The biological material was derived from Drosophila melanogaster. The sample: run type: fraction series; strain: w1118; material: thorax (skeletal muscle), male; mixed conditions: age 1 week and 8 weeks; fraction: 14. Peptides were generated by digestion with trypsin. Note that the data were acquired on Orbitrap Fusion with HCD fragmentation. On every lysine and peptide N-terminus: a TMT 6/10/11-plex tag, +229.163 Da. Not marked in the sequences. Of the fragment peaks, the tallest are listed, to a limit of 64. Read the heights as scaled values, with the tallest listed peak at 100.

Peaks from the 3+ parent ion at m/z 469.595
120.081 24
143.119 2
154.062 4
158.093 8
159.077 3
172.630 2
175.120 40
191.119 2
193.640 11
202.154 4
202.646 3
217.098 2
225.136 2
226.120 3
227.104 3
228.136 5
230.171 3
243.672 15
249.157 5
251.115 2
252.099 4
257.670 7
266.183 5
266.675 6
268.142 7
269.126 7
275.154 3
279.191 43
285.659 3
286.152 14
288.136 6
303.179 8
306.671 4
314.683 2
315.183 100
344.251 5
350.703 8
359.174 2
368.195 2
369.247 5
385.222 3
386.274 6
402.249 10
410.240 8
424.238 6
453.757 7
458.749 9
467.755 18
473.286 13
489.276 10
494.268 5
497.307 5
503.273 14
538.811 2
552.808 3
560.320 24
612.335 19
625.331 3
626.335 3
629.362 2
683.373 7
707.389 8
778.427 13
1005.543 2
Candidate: RQDAFSAVQR (prob. 99%)
Modified residues: only the fixed ones | Chemical formula: C57[13C]4H100N19[15N]O18 | Backbone bonds with an ion: 9 of 9 | Taxon: Drosophila melanogaster | Observed mass: 1405.763 Da | Stretches of unproven order: none
Marked peaks: 175.120: y1; 303.179: y2; 402.249: y3; 473.286: y4; 560.320: y5; 707.389: y6; 778.427: y7; 386.274: b1; 193.640: b1²⁺; 257.670: b2²⁺; 629.362: b3; 315.183: b3²⁺; 350.703: b4²⁺; 424.238: b5²⁺; 467.755: b6²⁺; 1005.543: b7; 503.273: b7²⁺; 552.808: b8²⁺; 158.093: y1-NH3; 286.152: y2-NH3; 385.222: y3-NH3; 497.307: b2-NH3; 249.157: b2-NH3²⁺; 612.335: b3-NH3; 306.671: b3-NH3²⁺; 683.373: b4-NH3; 458.749: b6-H2O²⁺; 494.268: b7-H2O²⁺; 159.077: int. SA; 228.136: int. VQ; 120.081: Imm-F; 230.171: intact tag